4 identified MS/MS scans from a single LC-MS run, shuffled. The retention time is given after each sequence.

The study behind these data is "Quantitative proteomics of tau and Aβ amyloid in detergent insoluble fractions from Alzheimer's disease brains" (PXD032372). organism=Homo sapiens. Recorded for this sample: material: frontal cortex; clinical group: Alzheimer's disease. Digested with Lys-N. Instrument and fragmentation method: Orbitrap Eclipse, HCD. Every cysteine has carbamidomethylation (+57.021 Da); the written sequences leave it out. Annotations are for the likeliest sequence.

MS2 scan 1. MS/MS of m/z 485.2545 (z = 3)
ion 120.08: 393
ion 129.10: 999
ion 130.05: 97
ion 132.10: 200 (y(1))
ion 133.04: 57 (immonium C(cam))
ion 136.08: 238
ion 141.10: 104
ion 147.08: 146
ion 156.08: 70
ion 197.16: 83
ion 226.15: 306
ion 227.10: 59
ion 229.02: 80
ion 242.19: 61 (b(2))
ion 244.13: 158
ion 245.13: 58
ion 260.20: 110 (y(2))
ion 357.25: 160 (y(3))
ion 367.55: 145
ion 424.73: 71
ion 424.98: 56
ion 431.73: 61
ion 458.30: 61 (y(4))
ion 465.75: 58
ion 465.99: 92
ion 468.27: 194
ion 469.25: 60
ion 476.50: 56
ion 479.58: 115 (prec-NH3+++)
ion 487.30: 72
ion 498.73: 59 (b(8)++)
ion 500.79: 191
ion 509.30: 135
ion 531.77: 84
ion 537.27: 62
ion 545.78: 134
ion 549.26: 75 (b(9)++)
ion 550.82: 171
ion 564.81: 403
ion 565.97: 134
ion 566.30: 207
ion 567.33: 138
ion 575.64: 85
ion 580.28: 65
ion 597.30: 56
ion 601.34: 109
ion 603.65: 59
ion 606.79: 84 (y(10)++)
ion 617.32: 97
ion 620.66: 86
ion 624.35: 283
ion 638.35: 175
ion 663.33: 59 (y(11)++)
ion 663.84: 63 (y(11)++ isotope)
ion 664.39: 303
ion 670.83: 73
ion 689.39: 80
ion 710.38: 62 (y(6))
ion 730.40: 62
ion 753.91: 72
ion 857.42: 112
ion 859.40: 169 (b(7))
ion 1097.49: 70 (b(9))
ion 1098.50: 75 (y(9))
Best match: KLNECVDHTPKL
ID confidence: confident
Eluted at 32.6 min

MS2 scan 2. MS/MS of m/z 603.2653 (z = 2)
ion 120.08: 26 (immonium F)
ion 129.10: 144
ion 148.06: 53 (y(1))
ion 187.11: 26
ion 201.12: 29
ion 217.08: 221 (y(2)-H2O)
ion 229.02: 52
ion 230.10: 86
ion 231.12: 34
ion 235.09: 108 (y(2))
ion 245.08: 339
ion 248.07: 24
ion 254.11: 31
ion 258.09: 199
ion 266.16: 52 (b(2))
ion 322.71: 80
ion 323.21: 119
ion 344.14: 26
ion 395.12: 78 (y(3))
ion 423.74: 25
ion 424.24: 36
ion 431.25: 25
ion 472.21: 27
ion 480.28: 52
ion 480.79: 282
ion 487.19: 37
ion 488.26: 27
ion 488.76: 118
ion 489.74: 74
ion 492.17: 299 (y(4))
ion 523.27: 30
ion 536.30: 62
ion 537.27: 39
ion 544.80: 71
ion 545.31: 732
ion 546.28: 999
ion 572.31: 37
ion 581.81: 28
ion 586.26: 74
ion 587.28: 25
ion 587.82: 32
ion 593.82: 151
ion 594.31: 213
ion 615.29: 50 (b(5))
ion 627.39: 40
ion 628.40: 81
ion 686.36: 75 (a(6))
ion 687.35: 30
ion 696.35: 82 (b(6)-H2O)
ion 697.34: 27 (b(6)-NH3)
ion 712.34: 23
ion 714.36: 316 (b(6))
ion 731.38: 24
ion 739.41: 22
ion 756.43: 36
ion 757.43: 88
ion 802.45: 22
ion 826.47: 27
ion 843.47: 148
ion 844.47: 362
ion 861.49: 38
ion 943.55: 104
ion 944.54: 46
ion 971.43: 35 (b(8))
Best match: KHDSFVPCSE
ID confidence: confident
Eluted at 30.4 min

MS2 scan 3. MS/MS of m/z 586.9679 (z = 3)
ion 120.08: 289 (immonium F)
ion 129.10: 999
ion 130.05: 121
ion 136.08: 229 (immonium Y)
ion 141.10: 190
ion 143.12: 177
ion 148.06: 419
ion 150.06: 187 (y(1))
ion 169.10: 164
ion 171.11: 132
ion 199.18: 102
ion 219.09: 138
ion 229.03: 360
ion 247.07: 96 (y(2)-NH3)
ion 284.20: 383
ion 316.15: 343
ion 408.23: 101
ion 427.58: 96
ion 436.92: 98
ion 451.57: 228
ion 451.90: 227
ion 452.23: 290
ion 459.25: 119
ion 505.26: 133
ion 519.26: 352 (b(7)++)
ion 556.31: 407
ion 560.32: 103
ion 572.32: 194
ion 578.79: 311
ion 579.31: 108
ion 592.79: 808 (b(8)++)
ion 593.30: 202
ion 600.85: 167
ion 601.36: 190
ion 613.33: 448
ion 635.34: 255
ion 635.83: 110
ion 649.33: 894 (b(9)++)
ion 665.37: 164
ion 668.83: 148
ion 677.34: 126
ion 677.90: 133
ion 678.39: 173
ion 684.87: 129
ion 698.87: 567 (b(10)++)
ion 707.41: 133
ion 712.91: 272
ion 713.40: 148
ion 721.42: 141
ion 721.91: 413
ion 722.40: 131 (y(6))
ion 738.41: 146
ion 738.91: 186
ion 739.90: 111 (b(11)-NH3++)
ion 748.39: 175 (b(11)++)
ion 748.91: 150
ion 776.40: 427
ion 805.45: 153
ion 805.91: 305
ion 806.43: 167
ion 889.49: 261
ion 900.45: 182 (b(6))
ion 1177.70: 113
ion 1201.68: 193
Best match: KYREWHHFLVVNM
ID confidence: confident
Eluted at 68.4 min

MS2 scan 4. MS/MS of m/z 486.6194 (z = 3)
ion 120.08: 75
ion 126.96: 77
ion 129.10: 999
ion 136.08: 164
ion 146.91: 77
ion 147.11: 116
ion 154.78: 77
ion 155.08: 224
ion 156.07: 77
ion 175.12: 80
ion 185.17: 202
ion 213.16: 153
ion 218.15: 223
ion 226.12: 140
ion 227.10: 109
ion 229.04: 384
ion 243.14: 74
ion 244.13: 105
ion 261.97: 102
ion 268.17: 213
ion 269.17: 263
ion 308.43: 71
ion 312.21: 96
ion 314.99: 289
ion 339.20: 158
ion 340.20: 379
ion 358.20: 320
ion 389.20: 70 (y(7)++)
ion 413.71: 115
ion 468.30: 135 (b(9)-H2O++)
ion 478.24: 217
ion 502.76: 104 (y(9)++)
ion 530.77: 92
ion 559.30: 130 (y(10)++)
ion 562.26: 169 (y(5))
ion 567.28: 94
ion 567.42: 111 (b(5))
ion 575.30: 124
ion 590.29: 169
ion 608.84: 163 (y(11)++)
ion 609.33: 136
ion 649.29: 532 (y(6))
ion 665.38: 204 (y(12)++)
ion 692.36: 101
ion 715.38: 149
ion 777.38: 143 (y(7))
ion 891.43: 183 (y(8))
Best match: KLVLINKSGNRSE
ID confidence: confident
Eluted at 24.0 min